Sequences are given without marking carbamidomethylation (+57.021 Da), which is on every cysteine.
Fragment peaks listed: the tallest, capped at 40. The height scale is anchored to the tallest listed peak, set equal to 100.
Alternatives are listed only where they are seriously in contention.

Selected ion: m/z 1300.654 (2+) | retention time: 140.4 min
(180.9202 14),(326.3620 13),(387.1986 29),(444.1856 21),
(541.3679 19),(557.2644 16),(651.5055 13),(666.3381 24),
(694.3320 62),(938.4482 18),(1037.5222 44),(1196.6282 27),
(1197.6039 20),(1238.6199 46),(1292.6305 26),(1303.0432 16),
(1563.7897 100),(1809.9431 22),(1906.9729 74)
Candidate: [Glu->pyro-Glu]-EFANIHPFVPLDQAQGYQQLFR - uncertain
Peak identities: 1238.6199 = y10, 1563.7897 = y13, 1809.9431 = y15, 1906.9729 = y16, 444.1856 = b4, 557.2644 = b5, 694.3320 = b6, 938.4482 = b8, 1037.5222 = b9, 666.3381 = a6

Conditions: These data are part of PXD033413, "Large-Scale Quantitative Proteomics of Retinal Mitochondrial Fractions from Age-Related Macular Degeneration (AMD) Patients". Material from Homo sapiens was analysed. The sample: material: retinal pigment epithelium, organelle-enriched fraction; clinical group: no AMD (Minnesota Grading System stage 1). The peptides result from digestion with trypsin. MS/MS acquired on Orbitrap Fusion Lumos.